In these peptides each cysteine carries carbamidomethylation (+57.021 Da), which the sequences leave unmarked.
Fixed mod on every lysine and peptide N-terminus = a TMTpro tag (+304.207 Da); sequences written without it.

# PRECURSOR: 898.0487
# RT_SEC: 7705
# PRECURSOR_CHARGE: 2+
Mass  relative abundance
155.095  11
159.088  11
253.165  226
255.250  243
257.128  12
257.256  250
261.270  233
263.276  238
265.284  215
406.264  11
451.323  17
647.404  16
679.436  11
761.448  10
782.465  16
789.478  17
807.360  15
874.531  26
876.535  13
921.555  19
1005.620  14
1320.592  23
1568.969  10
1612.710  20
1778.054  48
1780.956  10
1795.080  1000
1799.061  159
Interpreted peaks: 451.323: y1 | 679.436: y3 | 921.555: y5 | 406.264: b1 | 647.404: b3 | 761.448: b4 | 874.531: b5 | 1795.080: parent
Proposed sequence: TLQNILEVEK
Probability correct: 90%
Modified residues: only the fixed ones; Calculated mass: 1794.0748 Da; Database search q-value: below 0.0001; Observed mass: 1794.083 Da; Order not shown by the fragments: L2-Q3, L6-E7, V8-E9

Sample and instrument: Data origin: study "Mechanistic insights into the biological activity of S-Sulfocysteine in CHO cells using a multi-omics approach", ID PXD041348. The sample is from Cricetulus griseus. The protease used was trypsin. The mass spectrometer used for acquisition was timsTOF Pro.